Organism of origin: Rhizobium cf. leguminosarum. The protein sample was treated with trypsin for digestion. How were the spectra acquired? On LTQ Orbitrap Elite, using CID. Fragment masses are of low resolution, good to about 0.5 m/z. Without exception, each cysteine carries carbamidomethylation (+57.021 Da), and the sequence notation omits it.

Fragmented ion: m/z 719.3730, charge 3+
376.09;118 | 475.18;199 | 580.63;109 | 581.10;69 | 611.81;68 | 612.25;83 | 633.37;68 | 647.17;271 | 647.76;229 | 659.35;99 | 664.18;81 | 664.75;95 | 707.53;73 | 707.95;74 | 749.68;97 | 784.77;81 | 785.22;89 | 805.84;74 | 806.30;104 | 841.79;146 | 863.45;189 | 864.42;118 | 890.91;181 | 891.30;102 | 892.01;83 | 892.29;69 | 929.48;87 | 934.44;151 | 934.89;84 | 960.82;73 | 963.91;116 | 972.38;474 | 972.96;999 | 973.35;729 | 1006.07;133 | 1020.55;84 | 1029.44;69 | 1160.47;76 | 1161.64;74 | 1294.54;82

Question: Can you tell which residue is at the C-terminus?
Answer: Lysine, i.e. K.

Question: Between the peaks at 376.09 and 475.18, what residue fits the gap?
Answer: It works out to 99.09, which fits valine (V) (residue mass 99.07).

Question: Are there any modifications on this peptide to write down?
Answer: No, there is none to report.

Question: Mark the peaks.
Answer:
y4 376.09
y5 +V 475.18
y7 +AL 659.35
y9 +FG 863.45
y12 +PEA 1160.47
y12++ 580.63
y16++ 806.30
y19++ +SDM 972.96
y20++ +L 1029.44
b11++ 612.25
b12++ +A 647.17
b14++ +FG 749.68
b15++ +A 785.22
b16++ +L 841.79
b17++ +V 890.91
b18++ +S 934.89
b19-H2O++ 960.82
y19-NH3++ or y19-H2O++ 963.91
y9 isotope 864.42

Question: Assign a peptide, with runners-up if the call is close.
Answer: VLSDMAIHEPEAFGALVSAAK
Probability: 0.99

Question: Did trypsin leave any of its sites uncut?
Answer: None.

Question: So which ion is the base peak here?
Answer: The ion y19++ accounts for m/z 972.96: the last 19 residues (SDMAIHEPEAFGALVSAAK), charge 2+.